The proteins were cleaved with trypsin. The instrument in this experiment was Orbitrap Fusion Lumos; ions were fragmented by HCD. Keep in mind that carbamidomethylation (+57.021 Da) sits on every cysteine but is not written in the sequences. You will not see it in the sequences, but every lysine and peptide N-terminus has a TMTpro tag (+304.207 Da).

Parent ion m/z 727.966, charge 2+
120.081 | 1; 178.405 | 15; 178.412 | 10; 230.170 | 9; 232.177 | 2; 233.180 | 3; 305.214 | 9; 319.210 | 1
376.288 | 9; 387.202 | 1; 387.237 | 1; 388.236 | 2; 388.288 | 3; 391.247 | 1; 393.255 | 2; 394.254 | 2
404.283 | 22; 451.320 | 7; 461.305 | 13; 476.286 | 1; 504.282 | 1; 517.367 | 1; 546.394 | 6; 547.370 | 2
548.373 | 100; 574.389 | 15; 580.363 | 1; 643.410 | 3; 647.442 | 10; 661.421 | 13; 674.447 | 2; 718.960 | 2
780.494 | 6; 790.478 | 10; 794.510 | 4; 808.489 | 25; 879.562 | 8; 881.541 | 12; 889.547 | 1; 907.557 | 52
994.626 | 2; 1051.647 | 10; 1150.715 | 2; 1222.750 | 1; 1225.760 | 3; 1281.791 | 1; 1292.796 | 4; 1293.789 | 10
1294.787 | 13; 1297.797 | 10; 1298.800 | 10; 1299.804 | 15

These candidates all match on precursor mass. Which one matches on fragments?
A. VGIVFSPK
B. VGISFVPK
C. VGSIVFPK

Chosen: B (VGISFVPK).

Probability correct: 99%
Assignments:
* 548.37 = y2
* 907.56 = b6
* 808.49 = b5
* 404.28 = b1
* 574.39 = b3
* 661.42 = b4
* 461.31 = b2
* 881.54 = y5
* 1051.65 = y7
* 790.48 = b5-H2O
* 647.44 = y3
* 376.29 = a1
* 305.21 = intact tag
* 879.56 = a6
* 451.32 = y1
* 546.39 = a3
* 780.49 = a5
* 794.51 = y4
* 643.41 = b4-H2O
* 718.96 = parent-H2O++
* 994.63 = y6
* 120.08 = immonium F
* 889.55 = b6-H2O